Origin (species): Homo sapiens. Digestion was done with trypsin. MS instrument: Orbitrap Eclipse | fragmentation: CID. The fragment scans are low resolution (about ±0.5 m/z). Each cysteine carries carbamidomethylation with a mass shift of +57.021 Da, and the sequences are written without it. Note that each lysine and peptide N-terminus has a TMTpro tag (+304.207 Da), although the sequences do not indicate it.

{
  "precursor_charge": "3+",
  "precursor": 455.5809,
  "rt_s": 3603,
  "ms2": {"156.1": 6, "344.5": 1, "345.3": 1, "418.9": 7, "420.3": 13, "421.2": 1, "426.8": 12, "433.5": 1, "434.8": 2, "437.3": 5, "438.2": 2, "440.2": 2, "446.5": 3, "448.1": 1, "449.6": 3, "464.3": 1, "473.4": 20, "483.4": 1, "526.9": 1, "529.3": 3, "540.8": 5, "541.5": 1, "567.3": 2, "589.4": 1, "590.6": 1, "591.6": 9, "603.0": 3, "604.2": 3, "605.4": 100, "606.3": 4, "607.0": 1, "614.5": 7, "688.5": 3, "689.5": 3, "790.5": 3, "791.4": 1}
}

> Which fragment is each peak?
156.1: y1 +H, 529.3: y4 +PFE, 473.4: y7++ +FLR, 420.3: b1 +D, 567.3: b2 +F, 418.9: b4++ +LR, 540.8: b6++ +PF, 605.4: b7++ +E, 449.6: prec-H2O+++, 421.2: b1 isotope

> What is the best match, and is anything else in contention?
DFLRPFEH
How sure: 98%

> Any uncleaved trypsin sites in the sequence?
Missed sites: 0.

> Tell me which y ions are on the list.
y1, y4 and y7.

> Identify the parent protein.
Brefeldin A-inhibited guanine nucleotide-exchange protein 1 (ARFGEF1, Q9Y6D6), residues 1235 to 1242 (shared; other genes: 1).